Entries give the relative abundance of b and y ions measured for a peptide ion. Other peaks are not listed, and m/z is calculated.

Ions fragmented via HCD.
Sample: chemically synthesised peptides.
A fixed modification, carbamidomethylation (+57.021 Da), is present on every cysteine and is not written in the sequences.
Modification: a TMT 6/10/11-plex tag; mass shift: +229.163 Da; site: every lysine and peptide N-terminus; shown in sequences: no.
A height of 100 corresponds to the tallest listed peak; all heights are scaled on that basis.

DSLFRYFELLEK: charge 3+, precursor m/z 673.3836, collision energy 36
309.705 4 y(3)++
345.197 50 b(1)+
376.276 79 y(1)+
424.745 52 b(5)++
432.229 17 b(2)+
505.318 100 y(2)+
545.313 50 b(3)+
579.811 10 b(7)++
618.402 97 y(3)+
644.332 83 b(8)++
663.885 5 y(8)++
692.382 28 b(4)+
700.874 31 b(9)++
731.486 83 y(4)+
737.419 11 y(9)++
757.416 28 b(10)++
793.961 12 y(10)++
821.938 44 b(11)++
837.477 92 y(11)++
848.483 3 b(5)+
860.529 36 y(5)+
1007.597 27 y(6)+
1011.546 2 b(6)+
1158.615 2 b(7)+
1170.661 31 y(7)+
1287.657 13 b(8)+
1400.741 7 b(9)+
1513.825 7 b(10)+
1642.868 7 b(11)+

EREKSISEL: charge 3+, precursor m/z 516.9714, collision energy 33
132.102 100 y(1)+
258.161 44 b(2)++
261.145 12 y(2)+
322.682 31 b(3)++
348.177 31 y(3)+
359.213 31 b(1)+
501.311 50 b(4)++
544.827 19 b(5)++
595.851 62 y(8)++
601.369 37 b(6)++
644.885 44 b(7)++
709.406 81 b(8)++
905.551 12 y(6)+
1034.593 12 y(7)+

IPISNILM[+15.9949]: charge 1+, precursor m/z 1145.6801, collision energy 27
279.137 5 y(2)+
343.254 79 b(1)+
392.221 2 y(3)+
440.307 3 b(2)+
506.264 2 y(4)+
553.391 30 b(3)+
593.296 4 y(5)+
640.423 19 b(4)+
754.466 31 b(5)+
803.433 100 y(7)+
867.550 70 b(6)+
980.634 71 b(7)+

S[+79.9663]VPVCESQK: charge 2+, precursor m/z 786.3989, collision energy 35
376.276 37 y(1)+
397.169 53 b(1)+
496.237 5 b(2)+
504.334 14 y(2)+
538.784 11 y(7)++
591.366 34 y(3)+
692.358 5 b(4)+
720.409 13 y(4)+
880.440 30 y(5)+
979.508 8 y(6)+
1076.561 100 y(7)+
1175.629 14 y(8)+